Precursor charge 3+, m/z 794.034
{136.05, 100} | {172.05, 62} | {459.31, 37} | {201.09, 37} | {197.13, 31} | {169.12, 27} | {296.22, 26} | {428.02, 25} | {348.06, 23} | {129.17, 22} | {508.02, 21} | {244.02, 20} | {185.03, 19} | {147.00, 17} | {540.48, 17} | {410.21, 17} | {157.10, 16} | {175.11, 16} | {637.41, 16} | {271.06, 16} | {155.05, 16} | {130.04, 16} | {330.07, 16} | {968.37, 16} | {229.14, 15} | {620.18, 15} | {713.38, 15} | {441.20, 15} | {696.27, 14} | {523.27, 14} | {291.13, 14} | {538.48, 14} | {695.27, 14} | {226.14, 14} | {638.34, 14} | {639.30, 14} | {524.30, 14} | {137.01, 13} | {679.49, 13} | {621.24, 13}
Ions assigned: no assignments
Interpretation: unassigned
Neutral mass: 2379.080 Da

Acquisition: Species sampled: Mus musculus. Source instrument: Orbitrap Fusion Lumos. Fragment masses are of low resolution, good to about 0.5 m/z.